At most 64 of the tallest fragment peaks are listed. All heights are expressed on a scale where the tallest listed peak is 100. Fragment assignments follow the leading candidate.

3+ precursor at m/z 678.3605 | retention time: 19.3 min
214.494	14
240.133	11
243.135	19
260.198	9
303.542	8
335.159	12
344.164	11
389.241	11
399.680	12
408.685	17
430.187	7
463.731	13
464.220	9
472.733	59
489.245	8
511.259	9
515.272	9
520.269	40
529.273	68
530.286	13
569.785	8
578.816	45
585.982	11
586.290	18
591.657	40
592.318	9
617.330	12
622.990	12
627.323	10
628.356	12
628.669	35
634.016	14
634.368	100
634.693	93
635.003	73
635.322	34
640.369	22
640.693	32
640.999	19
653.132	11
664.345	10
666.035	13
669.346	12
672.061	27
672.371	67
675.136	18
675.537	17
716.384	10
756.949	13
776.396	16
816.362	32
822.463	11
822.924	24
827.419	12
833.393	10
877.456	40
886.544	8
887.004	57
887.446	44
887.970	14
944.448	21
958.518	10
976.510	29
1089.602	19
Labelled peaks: {"y3": 389.24, "y8": 877.46, "y10": 1089.60, "b5++": 344.16, "b6": 816.36, "b6++": 408.69, "b7": 944.45, "b7++": 472.73, "b8++": 529.27, "b9++": 578.82, "b14++": 822.92, "y2-H2O": 243.14, "y9-H2O": 958.52, "b5-H2O++": 335.16, "b6-H2O++": 399.68, "b7-H2O++": 463.73, "b7-NH3++": 464.22, "b8-H2O++": 520.27, "b11-NH3++": 664.35}
Proposed peptide: REYHTEKLVTSKGDKEL
Conf.: very likely, 90%
Modified residues: none
Chemical formula: C88H145N25O30
Calculated mass: 2032.0589 Da
Error: +0.4 ppm
Intensity explained: 31%
Bond coverage: 6 of 16
Source protein: Fibrinogen alpha chain (FGA, P02671)
Location: 426-442
Residues the ladder does not order: R1-T5, T10-D14, K15-L17

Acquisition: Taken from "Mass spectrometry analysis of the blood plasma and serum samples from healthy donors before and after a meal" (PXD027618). Species sampled: Homo sapiens. No protease was used to prepare these peptides. Acquired on Q Exactive HF.